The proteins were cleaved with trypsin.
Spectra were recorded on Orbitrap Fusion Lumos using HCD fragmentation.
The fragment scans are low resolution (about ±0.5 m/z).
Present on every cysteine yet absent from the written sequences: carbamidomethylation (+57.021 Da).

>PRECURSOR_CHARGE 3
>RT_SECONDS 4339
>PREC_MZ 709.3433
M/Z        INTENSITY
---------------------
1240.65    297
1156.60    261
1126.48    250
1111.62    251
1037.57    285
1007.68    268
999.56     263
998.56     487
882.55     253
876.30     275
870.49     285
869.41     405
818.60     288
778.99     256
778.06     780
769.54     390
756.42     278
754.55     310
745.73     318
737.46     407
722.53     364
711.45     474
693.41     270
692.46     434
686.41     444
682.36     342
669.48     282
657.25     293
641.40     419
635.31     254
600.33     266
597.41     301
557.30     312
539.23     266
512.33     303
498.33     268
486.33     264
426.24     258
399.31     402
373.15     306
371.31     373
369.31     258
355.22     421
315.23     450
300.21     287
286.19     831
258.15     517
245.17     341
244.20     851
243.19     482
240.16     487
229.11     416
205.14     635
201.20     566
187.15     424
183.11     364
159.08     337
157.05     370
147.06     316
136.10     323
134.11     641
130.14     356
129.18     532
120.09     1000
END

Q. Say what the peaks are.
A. 147.06 y1, 244.20 y2, 373.15 y3, 600.33 y5, 737.46 y6, 369.31 y6^2, 818.60 y13^2, 876.30 y14^2, 229.11 b2, 129.18 y1-H2O, 686.41 b11-H2O^2, 201.20 a2, 120.09 F immonium, 159.08 W immonium

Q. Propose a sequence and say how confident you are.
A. IDFDEQVNEWLHQVEPK
P(correct): 99%

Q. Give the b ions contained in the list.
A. b2.